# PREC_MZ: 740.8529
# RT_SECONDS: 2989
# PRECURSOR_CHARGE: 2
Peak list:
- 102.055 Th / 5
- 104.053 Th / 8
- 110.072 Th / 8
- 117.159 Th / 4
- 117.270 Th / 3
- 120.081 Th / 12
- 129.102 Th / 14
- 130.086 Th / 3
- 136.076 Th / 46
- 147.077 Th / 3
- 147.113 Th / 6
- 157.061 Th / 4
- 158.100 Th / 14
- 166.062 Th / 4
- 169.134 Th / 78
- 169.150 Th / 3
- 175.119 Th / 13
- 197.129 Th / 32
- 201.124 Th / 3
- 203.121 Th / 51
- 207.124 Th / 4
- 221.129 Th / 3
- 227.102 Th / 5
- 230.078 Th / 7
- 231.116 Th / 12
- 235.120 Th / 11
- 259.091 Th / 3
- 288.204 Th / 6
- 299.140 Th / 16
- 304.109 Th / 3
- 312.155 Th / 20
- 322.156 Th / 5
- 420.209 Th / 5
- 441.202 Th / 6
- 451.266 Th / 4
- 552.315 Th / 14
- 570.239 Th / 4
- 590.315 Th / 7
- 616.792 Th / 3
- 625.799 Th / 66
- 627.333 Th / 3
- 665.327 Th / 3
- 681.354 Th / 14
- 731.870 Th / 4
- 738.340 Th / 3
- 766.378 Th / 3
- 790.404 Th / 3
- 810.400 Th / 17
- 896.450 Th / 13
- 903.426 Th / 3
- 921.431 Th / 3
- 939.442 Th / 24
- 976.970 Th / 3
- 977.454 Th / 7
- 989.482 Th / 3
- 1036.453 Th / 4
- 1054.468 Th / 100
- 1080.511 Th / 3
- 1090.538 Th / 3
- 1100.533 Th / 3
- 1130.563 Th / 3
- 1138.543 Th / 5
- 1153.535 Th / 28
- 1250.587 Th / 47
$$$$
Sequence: MVPVDEEETYLR
Chance of being right: 0.99
Modified residues: none | Formula: C64H101N15O23S | Explained intensity: 73% | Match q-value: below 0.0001 | Order not shown by the fragments: M1-V2
Fragment annotation: immonium E 102.055, immonium M 104.053, immonium Y 136.076, int(VP-CO) 169.134, y1 175.119, int(VP) 197.129, a2 203.121, b2 231.116, int(EE) 259.091, y2 288.204, int(PVD) 312.155, y3 451.266, y4 552.315, int(PVDEE) 570.239, y10-H2O²⁺ 616.792, y10²⁺ 625.799, y5 681.354, y6 810.400, y7-H2O 921.431, y7 939.442, y8-H2O 1036.453, y8 1054.468, y9 1153.535, y10 1250.587

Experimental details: The material is from Maribacter sp. MAR_2009_72. Conditions of this sample: strain: MAR_2009_72 (DSM 29384); material: cells; medium: HaHa_100V with 0.3 g/L casamino acids; treatment: galactose; dose: 2 g/L; time: harvest at OD600 0.25. The proteins underwent trypsin digestion. Instrument and fragmentation method: Q Exactive HF, HCD.